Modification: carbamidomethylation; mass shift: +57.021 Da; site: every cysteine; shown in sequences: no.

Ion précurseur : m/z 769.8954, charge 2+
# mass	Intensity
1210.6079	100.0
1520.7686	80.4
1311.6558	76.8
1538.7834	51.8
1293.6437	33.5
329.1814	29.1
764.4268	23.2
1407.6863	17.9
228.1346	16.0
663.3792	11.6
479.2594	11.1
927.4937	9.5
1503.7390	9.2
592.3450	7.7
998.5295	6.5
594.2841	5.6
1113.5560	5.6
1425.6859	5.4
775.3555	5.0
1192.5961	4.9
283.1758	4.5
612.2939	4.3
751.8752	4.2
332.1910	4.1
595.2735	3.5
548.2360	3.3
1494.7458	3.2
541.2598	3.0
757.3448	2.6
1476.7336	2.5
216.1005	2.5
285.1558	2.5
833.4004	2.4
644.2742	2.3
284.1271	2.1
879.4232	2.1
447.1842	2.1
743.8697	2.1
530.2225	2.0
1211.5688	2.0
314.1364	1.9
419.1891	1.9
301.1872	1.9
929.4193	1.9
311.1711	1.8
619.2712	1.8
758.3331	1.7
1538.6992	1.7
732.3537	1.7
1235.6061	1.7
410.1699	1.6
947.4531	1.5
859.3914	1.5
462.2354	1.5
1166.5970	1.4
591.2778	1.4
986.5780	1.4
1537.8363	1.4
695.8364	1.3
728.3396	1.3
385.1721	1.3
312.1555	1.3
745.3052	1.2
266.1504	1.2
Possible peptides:
- INTPDAYTALFNAK - confident, 99%
Error: -0.9 ppm | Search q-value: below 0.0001 | Species: Akkermansia muciniphila | Observed mass: 1537.776 Da
Fragment assignments: 332.1910 -> y3, 479.2594 -> y4, 592.3450 -> y5, 663.3792 -> y6, 764.4268 -> y7, 927.4937 -> y8, 998.5295 -> y9, 1113.5560 -> y10, 1210.6079 -> y11, 1311.6558 -> y12, 1425.6859 -> y13, 228.1346 -> b2, 329.1814 -> b3, 541.2598 -> b5, 612.2939 -> b6, 775.3555 -> b7, 947.4531 -> b9, 462.2354 -> y4-NH3, 1192.5961 -> y11-H2O, 1293.6437 -> y12-H2O, 1407.6863 -> y13-H2O, 311.1711 -> b3-H2O, 312.1555 -> b3-NH3, 594.2841 -> b6-H2O, 595.2735 -> b6-NH3, 757.3448 -> b7-H2O, 758.3331 -> b7-NH3, 859.3914 -> b8-NH3, 301.1872 -> a3, 1538.7834 -> prec, 314.1364 -> int TPD, 385.1721 -> int TPDA, 447.1842 -> int PDAY, 548.2360 -> int PDAYT, 619.2712 -> int PDAYTA

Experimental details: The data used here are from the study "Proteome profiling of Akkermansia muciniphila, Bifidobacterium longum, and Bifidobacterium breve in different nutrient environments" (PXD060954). The sample derives from Akkermansia muciniphila ATCC BAA-835. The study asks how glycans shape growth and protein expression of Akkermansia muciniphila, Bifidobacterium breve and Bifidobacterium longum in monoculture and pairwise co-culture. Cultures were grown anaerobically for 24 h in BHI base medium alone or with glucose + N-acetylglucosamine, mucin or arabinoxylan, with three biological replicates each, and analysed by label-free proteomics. Conditions of this sample: strain: ATCC BAA-835; treatment: monoculture; medium: BHI base medium; material: cell pellet; time: 24 h. Cleaved with trypsin. Data acquired on timsTOF Pro.